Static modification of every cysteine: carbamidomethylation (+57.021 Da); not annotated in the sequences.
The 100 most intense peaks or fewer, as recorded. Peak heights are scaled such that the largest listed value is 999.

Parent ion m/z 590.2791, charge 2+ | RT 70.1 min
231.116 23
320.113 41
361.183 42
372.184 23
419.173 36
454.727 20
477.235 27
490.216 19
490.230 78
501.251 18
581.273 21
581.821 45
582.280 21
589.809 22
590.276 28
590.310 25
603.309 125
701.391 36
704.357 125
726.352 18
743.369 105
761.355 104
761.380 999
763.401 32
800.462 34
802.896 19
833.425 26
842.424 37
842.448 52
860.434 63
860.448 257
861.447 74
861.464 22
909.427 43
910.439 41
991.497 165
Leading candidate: GMMVGTLEEGR (almost certain)
Modifications: none
Formula: C47H82N14O17S2
Mass error: +1.1 ppm
Cleavages seen: 7 of 10
Protein: Capsid and scaffold protein (A0A6M4B771)
Protein positions: 157-167
Observed mass: 1178.544 Da
Termini: one end was not made by the enzyme
Order taken from the database: G1-M2, E9-R11
Ions assigned: 761.380 is y7 | 860.448 is y8 | 991.497 is y9 | 603.309 is y5 | 704.357 is y6 | 743.369 is y7-H2O | 490.230 is y4 | 861.447 is y8 13C | 842.448 is y8-H2O | 361.183 is y3 | 320.113 is b3 | 419.173 is b4 | 590.276 is precursor++ | 372.184 is y7-H2O++ | 231.116 is int. MV | 581.273 is precursor-H2O++

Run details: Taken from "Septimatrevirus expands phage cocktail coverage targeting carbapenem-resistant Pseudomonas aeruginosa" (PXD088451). Proteolytic enzyme: trypsin. The mass spectrometer was timsTOF HT.